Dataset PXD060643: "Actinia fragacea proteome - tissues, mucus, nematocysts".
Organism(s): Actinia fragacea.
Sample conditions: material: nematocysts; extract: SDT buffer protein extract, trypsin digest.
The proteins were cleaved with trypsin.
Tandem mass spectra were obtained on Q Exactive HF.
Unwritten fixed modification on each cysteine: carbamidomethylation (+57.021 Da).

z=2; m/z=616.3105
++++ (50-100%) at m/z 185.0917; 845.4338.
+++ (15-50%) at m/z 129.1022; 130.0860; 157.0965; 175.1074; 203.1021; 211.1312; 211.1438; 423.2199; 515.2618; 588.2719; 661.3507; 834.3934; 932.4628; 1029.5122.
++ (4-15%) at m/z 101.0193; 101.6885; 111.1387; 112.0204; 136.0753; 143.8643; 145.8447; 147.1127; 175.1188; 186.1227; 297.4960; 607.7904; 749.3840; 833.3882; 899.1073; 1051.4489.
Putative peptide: TTPSPSPSTTQK 0.90
Mass error: -2.2 ppm
Intensity explained: 64%
Cleavages seen: 5 of 11
Stretches of unproven order: P5-S6, P7-Q11
Identified fragments:
m/z 129.1022: y1-H2O
m/z 130.0860: y1-NH3
m/z 147.1127: y1
m/z 175.1074: a2
m/z 185.0917: b2-H2O
m/z 203.1021: b2
m/z 423.2199: y8++
m/z 515.2618: y10++
m/z 607.7904: prec-NH3++
m/z 661.3507: y6
m/z 845.4338: y8
m/z 932.4628: y9
m/z 1029.5122: y10